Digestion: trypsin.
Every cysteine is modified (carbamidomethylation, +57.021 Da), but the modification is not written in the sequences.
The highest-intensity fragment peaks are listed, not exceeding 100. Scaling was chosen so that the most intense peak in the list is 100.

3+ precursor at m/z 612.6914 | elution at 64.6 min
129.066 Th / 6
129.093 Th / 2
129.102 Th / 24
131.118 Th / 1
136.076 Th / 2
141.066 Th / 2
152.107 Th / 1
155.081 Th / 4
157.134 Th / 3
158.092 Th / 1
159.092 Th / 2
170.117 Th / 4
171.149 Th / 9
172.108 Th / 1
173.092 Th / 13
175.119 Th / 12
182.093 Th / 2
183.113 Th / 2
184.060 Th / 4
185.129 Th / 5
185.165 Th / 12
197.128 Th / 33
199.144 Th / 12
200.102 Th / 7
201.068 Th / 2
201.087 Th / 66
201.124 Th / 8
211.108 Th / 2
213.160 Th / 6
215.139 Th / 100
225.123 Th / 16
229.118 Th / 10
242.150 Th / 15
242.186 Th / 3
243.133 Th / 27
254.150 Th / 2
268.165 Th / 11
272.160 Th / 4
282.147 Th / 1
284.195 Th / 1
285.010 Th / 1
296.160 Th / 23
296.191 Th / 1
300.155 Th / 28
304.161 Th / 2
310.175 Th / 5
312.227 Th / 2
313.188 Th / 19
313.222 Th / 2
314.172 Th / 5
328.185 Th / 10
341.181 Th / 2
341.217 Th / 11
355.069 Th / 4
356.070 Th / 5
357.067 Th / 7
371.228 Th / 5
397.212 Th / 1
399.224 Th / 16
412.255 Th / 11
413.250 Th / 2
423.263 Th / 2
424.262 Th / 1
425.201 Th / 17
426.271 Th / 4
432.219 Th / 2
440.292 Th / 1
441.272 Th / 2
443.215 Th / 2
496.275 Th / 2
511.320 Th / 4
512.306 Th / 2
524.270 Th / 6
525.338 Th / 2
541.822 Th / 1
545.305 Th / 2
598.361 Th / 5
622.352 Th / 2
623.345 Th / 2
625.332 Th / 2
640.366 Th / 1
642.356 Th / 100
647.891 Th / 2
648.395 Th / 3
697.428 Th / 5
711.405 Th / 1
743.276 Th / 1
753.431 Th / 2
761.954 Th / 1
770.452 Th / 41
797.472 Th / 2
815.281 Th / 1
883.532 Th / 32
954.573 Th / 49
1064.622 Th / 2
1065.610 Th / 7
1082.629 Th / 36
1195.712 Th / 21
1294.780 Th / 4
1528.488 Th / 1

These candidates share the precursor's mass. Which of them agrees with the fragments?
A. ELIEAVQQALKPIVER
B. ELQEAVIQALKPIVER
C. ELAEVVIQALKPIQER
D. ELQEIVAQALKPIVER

Choice C (ELAEVVIQALKPIQER). The b and y ions that match come to 5 for A, 5 for B, 20 for C and 5 for D.

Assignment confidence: very strong
Fragment assignments:
175.119 y1
304.161 y2
432.219 y3
545.305 y4
642.356 y5
770.452 y6
883.532 y7
954.573 y8
1082.629 y9
541.822 y9^2+
1195.712 y10
598.361 y10^2+
1294.780 y11
647.891 y11^2+
697.428 y12^2+
761.954 y13^2+
797.472 y14^2+
243.133 b2
314.172 b3
443.215 b4
158.092 y1-17
625.332 y5-17
753.431 y6-17
1064.622 y9-18
1065.610 y9-17
225.123 b2-18
296.160 b3-18
425.201 b4-18
524.270 b5-18
623.345 b6-18
215.139 a2
157.134 internal LA-28
171.149 internal VV-28
172.108 internal QA-28
173.092 internal AE-28
185.129 internal LA
185.165 internal VI-28
199.144 internal VV
200.102 internal QA
201.087 internal AE
201.124 internal EV-28
211.108 internal EV-18
213.160 internal VI
229.118 internal EV
242.150 internal IQ
242.186 internal LK
282.147 internal AEV-18
300.155 internal AEV
310.175 internal EVV-18
312.227 internal VVI
313.188 internal IQA
313.222 internal ALK
328.185 internal EVV
341.217 internal VIQ
399.224 internal AEVV
412.255 internal VIQA
426.271 internal IQAL
440.292 internal VVIQ
441.272 internal EVVI
648.395 y11^2+ isotope